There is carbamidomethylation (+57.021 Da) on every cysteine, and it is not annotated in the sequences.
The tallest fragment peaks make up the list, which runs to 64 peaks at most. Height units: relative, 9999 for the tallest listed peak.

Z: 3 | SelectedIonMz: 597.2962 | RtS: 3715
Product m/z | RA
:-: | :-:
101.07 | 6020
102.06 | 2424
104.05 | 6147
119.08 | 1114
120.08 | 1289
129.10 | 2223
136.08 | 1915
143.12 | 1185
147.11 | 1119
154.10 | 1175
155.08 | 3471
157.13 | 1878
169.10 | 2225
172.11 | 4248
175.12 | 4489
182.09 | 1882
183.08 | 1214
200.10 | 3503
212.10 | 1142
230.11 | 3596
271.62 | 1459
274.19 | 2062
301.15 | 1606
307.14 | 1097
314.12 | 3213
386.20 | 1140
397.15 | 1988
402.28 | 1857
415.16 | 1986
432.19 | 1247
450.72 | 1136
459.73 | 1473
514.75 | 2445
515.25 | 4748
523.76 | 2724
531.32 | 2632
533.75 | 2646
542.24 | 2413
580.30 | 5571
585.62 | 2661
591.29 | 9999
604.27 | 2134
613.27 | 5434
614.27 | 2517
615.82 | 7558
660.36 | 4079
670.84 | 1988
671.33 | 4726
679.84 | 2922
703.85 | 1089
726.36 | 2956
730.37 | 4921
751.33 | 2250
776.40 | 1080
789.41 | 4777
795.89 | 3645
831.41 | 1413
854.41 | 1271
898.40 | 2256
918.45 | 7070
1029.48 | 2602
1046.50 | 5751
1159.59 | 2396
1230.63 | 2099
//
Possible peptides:
1) QAMTQALQEEEEKVR [0.99]
Explained intensity: 79% | Backbone bonds with an ion: 14 of 14 | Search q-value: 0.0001 | Precursor neutral mass: 1788.867 Da
Ions assigned: y1 = 175.12 | y2 = 274.19 | y3 = 402.28 | y4 = 531.32 | y5 = 660.36 | y6 = 789.41 | y7 = 918.45 | y7(2+) = 459.73 | y8 = 1046.50 | y8(2+) = 523.76 | y9 = 1159.59 | y9(2+) = 580.30 | y10 = 1230.63 | y10(2+) = 615.82 | y11(2+) = 679.84 | y12(2+) = 730.37 | y13(2+) = 795.89 | y14(2+) = 831.41 | b2 = 200.10 | b4 = 432.19 | y6-18(2+) = 386.20 | y7-18(2+) = 450.72 | y8-17 = 1029.48 | y8-18(2+) = 514.75 | y8-17(2+) = 515.25 | y11-18(2+) = 670.84 | y11-17(2+) = 671.33 | b2-18 = 182.09 | b2-17 = 183.08 | b3-17 = 314.12 | b4-17 = 415.16 | b5-18 = 542.24 | b6-18 = 613.27 | b7-18 = 726.36 | b8-18 = 854.41 | a1 = 101.07 | a2 = 172.11 | prec-18(3+) = 591.29 | int TQ-18 = 212.10 | int TQ = 230.11 | int TQA = 301.15 | imm. E = 102.06 | imm. M = 104.05

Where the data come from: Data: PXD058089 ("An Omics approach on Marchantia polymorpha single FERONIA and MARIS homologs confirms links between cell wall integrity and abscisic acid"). organism=Marchantia polymorpha. Sample details: run type: fraction series; material: thallus with rhizoids; pooled conditions: Tak-1, Tak-2, Mpfer-1, Mpmri-1; extract: strong cation exchange fractionation; fraction: SCX fraction 7. The enzyme used for digestion was trypsin. MS/MS on Q Exactive Plus, fragmentation by HCD.